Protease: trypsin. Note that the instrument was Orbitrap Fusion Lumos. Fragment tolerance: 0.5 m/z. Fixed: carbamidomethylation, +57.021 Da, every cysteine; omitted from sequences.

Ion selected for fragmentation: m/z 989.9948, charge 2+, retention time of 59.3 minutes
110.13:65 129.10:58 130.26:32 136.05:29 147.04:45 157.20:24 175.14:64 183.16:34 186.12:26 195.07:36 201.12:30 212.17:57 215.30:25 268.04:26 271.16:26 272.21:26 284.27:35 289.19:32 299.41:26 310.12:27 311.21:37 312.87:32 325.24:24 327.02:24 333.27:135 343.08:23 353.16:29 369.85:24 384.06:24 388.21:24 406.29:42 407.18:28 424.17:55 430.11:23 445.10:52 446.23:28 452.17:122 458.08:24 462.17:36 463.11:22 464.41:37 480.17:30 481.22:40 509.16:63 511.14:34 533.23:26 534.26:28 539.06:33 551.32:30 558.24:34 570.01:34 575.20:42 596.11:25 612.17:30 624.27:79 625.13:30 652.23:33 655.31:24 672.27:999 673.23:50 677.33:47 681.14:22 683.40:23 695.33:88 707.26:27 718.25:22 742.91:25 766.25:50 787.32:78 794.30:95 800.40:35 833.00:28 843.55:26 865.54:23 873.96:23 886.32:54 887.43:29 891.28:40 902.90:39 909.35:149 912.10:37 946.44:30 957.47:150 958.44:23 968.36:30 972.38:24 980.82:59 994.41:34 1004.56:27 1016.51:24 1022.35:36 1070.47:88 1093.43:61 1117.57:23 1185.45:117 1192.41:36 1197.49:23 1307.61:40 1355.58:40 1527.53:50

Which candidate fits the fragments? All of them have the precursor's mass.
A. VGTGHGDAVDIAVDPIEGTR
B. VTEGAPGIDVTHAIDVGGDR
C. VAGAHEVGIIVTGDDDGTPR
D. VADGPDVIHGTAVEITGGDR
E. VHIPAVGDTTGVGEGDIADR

Answer A: VGTGHGDAVDIAVDPIEGTR. A count of matched b and y ions gives 26 for A, 8 for B, 6 for C, 5 for D and 3 for E.

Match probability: 0.99
Fragment ions:
110.13,imm. H
129.10,a2
175.14,y1
333.27,y3
424.17,a5
445.10,y4-NH3
452.17,b5
462.17,y4
481.22,a6
509.16,b6
558.24,y5-NH3
575.20,y5
596.11,a7
624.27,b7
625.13,b7+i
655.31,y6-NH3
672.27,y6
673.23,y6+i
695.33,b8
766.25,a9
787.32,y7
794.30,b9
886.32,y8
887.43,y8+i
891.28,b10-H2O
909.35,b10
957.47,y9
958.44,y9+i
994.41,a11
1022.35,b11
1070.47,y10
1093.43,b12
1185.45,y11
1307.61,b14
1355.58,y13